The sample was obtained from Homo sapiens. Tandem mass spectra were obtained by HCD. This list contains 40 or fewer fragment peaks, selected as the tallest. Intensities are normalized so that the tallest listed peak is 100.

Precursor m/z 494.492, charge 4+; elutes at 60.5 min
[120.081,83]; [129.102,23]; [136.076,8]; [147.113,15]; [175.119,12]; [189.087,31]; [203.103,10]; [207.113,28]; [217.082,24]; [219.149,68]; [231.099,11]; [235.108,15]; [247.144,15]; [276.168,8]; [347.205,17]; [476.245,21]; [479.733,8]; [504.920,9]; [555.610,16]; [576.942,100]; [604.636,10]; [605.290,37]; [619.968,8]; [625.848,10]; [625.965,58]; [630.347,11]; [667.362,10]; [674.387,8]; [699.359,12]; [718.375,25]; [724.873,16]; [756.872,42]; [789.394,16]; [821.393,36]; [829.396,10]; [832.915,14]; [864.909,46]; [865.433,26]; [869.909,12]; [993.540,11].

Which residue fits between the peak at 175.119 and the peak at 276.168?
The spacing of 101.049 matches threonine (T), whose residue mass is 101.048.

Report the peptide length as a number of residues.
16 residues long.

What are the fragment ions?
{"175.119": "y1", "276.168": "y2", "347.205": "y3", "476.245": "y4", "605.290": "y5", "718.375": "y6", "993.540": "y8", "699.359": "y11^2", "756.872": "y12^2", "504.920": "y12^3", "821.393": "y13^2", "864.909": "y14^2", "576.942": "y14^3", "625.965": "y15^3", "247.144": "b2", "667.362": "y11-CH4SO^2", "724.873": "y12-CH4SO^2", "789.394": "y13-CH4SO^2", "832.915": "y14-CH4SO^2", "219.149": "a2", "189.087": "internal-SE-CO", "207.113": "internal-FS-CO", "217.082": "internal-SE", "235.108": "internal-FS", "120.081": "imm F"}

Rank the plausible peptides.
VFSEDEM[Oxidation]KKFLEEATR (confidence 99%)

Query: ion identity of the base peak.
The signal at m/z 576.942 is annotated y14^3: the last 14 residues (SEDEMKKFLEEATR), charge 3+.